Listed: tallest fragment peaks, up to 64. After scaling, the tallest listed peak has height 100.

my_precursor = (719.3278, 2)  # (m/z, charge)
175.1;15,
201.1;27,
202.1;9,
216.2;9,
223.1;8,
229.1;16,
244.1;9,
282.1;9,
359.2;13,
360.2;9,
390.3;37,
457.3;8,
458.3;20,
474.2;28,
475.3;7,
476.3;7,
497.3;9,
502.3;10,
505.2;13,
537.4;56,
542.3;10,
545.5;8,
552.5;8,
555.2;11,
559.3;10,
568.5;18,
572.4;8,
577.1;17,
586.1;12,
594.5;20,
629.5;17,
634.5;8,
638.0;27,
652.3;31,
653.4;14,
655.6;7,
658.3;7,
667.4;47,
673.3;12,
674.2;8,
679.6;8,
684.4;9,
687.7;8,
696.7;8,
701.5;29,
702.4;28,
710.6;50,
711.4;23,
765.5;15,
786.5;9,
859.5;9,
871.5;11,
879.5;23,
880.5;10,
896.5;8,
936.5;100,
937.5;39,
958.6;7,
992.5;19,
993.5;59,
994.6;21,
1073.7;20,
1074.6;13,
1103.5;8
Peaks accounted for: 175.1 (y1); 223.1 (a2); 390.3 (y3); 474.2 (a4); 502.3 (b4); 505.2 (y4); 537.4 (y9++); 542.3 (b5-NH3); 559.3 (b5); 594.5 (y10++); 634.5 (y5-H2O); 638.0 (y11++); 652.3 (y5); 653.4 (y5 isotope); 673.3 (b6); 710.6 (p-H2O++); 765.5 (y6); 786.5 (b7); 879.5 (y7); 880.5 (y7 isotope); 936.5 (y8); 937.5 (y8 isotope); 1073.7 (y9); 1074.6 (y9 isotope)
Match: YSNHGNIFDQSR - very high, 99%
Mods: none; Formula: C61H88N20O21; Mass error: -1.6 ppm; Intensity explained: 50%; Bonds covered: 10 of 11; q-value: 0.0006; Measured neutral mass: 1436.641 Da; Residues the ladder does not order: Q10-S11

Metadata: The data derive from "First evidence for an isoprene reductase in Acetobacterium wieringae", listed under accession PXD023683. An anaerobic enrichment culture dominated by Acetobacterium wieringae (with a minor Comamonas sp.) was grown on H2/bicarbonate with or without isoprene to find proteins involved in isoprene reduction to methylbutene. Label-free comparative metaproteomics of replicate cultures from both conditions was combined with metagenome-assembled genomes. Sample details: organism: enrichment culture (Acetobacterium wieringae and Comamonas sp.); material: cells; medium: H2/bicarbonate minimal medium; treatment: no isoprene; time: 10 days. Protease used: trypsin. MS instrument: Orbitrap Fusion Lumos | fragmentation: HCD. Fragment m/z values are accurate only to about 0.5.